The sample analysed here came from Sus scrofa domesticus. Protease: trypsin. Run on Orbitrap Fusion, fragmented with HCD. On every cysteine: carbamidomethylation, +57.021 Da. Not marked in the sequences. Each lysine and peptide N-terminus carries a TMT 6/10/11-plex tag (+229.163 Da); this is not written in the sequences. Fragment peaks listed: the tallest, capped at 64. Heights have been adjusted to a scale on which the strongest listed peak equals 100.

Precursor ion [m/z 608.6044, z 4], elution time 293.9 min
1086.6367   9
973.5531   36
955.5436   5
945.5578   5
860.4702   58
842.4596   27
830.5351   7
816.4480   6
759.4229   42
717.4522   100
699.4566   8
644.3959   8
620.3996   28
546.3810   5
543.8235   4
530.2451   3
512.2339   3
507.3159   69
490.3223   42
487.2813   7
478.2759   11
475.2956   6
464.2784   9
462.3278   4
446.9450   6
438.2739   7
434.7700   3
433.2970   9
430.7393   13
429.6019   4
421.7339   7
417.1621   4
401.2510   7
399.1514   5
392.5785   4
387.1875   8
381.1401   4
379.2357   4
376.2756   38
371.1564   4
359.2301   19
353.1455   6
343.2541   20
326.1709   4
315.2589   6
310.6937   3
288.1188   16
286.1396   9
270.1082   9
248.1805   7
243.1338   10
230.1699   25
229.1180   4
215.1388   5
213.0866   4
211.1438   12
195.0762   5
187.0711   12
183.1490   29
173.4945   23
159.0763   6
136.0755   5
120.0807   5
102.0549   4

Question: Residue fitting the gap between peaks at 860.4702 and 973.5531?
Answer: gap=113.0829; residue=leucine or isoleucine (L/I); residue mass=113.0841

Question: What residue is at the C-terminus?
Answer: K, lysine.

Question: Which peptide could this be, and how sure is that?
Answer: IFPGDTILETGEVIPLMK
Confidence in the match: 99%

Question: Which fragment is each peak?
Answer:
| m/z | ion |
|---|---|
| 717.4522 | y4 |
| 507.3159 | y2 |
| 860.4702 | b6 |
| 490.3223 | b2 |
| 759.4229 | b5 |
| 376.2756 | y1 |
| 973.5531 | b7 |
| 183.1490 | int. IP-28 |
| 620.3996 | y3 |
| 842.4596 | b6-18 |
| 230.1699 | whole tag |
| 343.2541 | b1 |
| 359.2301 | y4^2+ |
| 288.1188 | int. ETG |
| 187.0711 | int. GE |
| 211.1438 | int. IP |
| 243.1338 | int. LE |
| 1086.6367 | b8 |
| 286.1396 | int. GEV |
| 270.1082 | int. PGD |
| 644.3959 | b4 |
| 387.1875 | int. GDTI |
| 830.5351 | y5 |
| 159.0763 | int. TG |
| 315.2589 | a1 |
| 945.5578 | a7 |
| 120.0807 | imm F |
| 955.5436 | b7-18 |
| 215.1388 | int. TI |
| 102.0549 | imm E |
| 229.1180 | int. EV |
| 417.1621 | int. ETGE |
| 462.3278 | a2 |
| 371.1564 | int. PGDT |

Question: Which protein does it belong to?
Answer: NADH dehydrogenase [ubiquinone] 1 beta subcomplex subunit 6 (Q2EN80), residues 104 to 121 (not unique: other genes encoding it, 1).

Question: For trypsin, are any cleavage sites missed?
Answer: There are none.

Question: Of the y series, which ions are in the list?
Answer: y1, y2, y3, y4 and y5.